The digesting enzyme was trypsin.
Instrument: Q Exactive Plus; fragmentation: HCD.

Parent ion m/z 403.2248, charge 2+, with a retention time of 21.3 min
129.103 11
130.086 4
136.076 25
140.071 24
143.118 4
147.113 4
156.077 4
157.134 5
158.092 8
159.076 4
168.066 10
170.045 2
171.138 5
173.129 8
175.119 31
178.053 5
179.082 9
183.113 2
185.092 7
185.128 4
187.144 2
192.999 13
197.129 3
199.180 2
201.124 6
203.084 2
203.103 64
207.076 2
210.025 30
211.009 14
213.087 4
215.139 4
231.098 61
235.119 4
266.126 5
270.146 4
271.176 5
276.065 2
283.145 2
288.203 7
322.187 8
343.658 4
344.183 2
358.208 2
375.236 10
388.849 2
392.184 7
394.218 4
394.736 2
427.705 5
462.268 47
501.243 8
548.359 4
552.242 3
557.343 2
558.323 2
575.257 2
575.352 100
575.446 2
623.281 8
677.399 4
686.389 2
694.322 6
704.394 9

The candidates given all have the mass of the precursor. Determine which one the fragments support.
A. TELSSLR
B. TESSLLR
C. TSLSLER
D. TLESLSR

A. Looking at matched b and y ions, we get 8 for A, 5 for B, 2 for C and 6 for D.

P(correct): 0.99
Interpreted peaks: 158.09 y1-NH3+, 173.13 internal LS-CO, 175.12 y1+, 183.11 internal LS-H2O, 201.12 internal LS, 203.10 a2+, 213.09 b2-H2O+, 231.10 b2+, 271.18 y2-NH3+, 288.20 y2+, 344.18 b3+, 358.21 y3-NH3+, 375.24 y3+, 394.22 parent-H2O++, 462.27 y4+, 557.34 y5-H2O+, 558.32 y5-NH3+, 575.35 y5+, 686.39 y6-H2O+, 704.39 y6+